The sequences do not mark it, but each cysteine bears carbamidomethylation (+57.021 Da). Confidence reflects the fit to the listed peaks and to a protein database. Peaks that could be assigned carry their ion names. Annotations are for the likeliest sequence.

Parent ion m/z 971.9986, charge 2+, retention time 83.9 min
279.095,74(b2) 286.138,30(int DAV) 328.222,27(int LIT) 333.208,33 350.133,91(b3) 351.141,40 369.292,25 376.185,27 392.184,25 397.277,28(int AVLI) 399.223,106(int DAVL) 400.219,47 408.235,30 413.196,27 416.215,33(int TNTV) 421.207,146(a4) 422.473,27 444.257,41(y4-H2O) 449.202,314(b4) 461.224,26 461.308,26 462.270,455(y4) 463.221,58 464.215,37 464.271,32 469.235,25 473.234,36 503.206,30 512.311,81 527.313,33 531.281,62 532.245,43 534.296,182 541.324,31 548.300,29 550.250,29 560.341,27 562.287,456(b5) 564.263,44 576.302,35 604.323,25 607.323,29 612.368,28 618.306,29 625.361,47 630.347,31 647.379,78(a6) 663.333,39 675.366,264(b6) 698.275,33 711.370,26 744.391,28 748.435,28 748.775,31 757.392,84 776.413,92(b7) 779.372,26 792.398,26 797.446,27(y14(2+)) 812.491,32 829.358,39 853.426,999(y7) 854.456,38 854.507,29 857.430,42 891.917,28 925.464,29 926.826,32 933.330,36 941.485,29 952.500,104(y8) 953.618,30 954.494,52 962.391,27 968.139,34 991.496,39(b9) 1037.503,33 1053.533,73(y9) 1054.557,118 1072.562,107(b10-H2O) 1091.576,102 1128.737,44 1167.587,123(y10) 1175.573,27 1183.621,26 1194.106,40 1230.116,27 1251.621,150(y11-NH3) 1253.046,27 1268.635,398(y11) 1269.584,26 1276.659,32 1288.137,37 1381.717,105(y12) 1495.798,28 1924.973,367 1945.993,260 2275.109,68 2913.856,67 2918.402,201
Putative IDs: {"YDAVLITNTVPMYPAFK": 0.99}
Mods: none; Molecular formula: C92H139N19O25S; Calculated mass: 1941.9910 Da; Precursor error: -4.3 ppm; Backbone bonds with an ion: 10 of 16; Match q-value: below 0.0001; Precursor neutral mass: 1941.983 Da; Order taken from the database: Y1-D2, P11-Y13, P14-K17

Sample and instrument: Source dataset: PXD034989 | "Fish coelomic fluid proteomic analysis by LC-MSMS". Protein digestion was performed with trypsin. What were the spectra measured on? timsTOF Pro.